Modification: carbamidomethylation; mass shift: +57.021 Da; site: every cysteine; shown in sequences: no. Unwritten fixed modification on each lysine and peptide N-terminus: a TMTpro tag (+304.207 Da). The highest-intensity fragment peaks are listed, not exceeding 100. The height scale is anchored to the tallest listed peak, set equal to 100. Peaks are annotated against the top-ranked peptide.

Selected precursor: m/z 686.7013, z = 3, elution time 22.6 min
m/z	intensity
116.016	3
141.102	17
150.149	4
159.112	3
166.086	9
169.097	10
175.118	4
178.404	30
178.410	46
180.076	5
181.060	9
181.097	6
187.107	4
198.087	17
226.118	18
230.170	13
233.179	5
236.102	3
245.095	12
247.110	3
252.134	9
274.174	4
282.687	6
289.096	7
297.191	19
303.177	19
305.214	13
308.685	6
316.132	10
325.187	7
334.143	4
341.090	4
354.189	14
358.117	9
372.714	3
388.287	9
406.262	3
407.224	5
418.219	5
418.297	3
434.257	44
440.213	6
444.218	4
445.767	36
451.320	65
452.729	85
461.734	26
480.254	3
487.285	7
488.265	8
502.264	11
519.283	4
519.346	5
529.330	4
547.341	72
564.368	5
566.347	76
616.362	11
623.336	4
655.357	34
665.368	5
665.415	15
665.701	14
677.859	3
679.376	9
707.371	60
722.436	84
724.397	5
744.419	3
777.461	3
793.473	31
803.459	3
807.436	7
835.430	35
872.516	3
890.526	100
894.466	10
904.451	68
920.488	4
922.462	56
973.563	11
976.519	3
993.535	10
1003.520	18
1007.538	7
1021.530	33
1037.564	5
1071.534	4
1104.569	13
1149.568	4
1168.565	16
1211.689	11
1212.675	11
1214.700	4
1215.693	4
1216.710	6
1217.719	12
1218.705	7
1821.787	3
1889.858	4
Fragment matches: 451.320: y1; 566.347: y2; 665.415: y3; 722.436: y4; 793.473: y5; 890.526: y6; 445.767: y6++; 1037.564: y7; 519.283: y7++; 434.257: b1; 547.341: b2; 707.371: b3; 835.430: b4; 922.462: b5; 1021.530: b6; 1168.565: b7; 872.516: y6-H2O; 973.563: y7-CH4SO; 487.285: y7-CH4SO++; 529.330: b2-H2O; 904.451: b5-H2O; 1003.520: b6-H2O; 1104.569: b7-CH4SO; 406.262: a1; 519.346: a2; 679.376: a3; 807.436: a4; 894.466: a5; 993.535: a6; 665.368: precursor-CH4SO+++; 141.102: int. PA-CO; 159.112: int. SV-CO; 169.097: int. PA; 187.107: int. SV; 226.118: int. PAG; 245.095: int. M(ox)P; 247.110: int. VM(ox); 289.096: int. CQ; 316.132: int. M(ox)PA; 325.187: int. PAGV; 334.143: int. SVM(ox); 440.213: int. PAGVD; 305.214: intact tag
Call: ELCQSVM(ox)PAGVDK
Reliability: 0.99
Modifications: oxidation on M7 | Molecular formula: C75[13C]14H150N18[15N]4O28S2 | Monoisotopic mass: 2057.0782 Da | Matched intensity: 64% | Bonds covered: 12 of 12 | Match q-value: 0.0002 | Observed mass: 2057.082 Da | Order taken from the database: none

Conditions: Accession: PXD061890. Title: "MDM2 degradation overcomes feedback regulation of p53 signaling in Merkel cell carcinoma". Organism of origin: Homo sapiens. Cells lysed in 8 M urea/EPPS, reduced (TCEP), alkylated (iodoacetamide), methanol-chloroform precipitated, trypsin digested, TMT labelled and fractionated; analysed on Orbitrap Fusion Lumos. Enzyme: trypsin. MS instrument: Orbitrap Fusion Lumos | fragmentation: HCD.